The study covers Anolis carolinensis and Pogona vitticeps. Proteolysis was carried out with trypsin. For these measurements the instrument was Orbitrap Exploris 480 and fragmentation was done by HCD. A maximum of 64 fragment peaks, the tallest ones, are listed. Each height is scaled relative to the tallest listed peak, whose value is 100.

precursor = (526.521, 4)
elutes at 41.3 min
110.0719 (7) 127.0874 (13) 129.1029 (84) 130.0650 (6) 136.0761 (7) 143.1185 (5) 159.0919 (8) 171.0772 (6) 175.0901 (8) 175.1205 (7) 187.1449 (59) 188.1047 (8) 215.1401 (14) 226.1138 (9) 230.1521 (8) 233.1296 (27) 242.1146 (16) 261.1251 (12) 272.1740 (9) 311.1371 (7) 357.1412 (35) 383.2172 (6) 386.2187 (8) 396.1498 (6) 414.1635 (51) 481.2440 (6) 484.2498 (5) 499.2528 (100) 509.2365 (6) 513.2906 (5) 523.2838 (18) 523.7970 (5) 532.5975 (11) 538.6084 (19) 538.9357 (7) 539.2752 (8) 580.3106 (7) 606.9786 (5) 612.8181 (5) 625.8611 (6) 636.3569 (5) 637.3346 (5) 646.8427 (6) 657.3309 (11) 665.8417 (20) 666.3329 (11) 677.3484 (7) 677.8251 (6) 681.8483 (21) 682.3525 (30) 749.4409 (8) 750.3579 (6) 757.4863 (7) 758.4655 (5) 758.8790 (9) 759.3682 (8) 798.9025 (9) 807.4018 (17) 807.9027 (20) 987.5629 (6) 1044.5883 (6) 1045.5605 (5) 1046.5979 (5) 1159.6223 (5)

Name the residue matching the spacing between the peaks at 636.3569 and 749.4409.
With a residue mass of 113.0841, leucine or isoleucine (L/I) matches the gap of 113.0840.

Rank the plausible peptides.
1. TKPYPWGDGNHTLLHNPR: confident

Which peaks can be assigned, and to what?
y1 at 175.1205; y2 at 272.1740; y3 at 386.2187; y4 at 523.2838; y5 at 636.3569; y6 at 749.4409; y8 at 987.5629; y11^2 at 637.3346; y12^2 at 665.8417; y13^2 at 758.8790; y14^2 at 807.4018; y14^3 at 538.6084; b2 at 230.1521; b12^2 at 677.8251; y12-NH3^2 at 657.3309; y13-NH3^2 at 750.3579; y14-NH3^2 at 798.9025; immonium H at 110.0719; immonium Y at 136.0761; immonium W at 159.0919; y14^2+i at 807.9027

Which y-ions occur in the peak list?
y1, y2, y3, y4, y5, y6, y8, y11, y12, y13 and y14.

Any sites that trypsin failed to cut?
None were missed.

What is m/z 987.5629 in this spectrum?
At m/z 987.5629 the ion is y8, which denotes the last 8 residues (HTLLHNPR), charge 1+.